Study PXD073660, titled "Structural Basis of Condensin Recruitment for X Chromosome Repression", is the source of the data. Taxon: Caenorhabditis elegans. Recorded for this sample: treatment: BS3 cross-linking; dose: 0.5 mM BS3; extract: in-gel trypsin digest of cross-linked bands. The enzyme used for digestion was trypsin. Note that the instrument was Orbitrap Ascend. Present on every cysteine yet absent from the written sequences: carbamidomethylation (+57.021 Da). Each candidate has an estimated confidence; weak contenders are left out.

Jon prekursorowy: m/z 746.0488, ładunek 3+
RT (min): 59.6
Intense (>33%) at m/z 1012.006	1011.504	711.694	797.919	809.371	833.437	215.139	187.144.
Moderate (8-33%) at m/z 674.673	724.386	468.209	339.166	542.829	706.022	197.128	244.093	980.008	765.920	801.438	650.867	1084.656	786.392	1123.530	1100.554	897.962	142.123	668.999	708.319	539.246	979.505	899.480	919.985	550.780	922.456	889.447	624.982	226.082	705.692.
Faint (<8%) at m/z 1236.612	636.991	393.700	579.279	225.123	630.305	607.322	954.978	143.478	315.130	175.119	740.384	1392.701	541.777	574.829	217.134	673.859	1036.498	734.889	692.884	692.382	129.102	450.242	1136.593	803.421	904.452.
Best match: ITPFTFHGVISNITEM[Oxidation]K[Formyl]EK
Confidence: good
Lower-ranked matches: none close
Error: +0.0 ppm
Intensity explained: 43%
From protein: Zinc finger protein sdc-3 (sdc-3, P34706)
Residues: 1910-1928
Species: Caenorhabditis elegans
Neutral mass: 2235.125 Da
Interpreted peaks:
  129.102 y1-18
  187.144 a2
  197.128 b2-18
  215.139 b2
  579.279 y4
  630.305 int PFTFH
  674.673 y17^3
  708.319 y5
  809.371 y6
  889.447 y15^2
  904.452 y7-18
  922.456 y7
  979.505 y17-64^2
  980.008 y17-64^2 13C
  1011.504 y17^2
  1012.006 y17^2 13C
  1036.498 y8
  1123.530 y9
  1236.612 y10
  1392.701 y12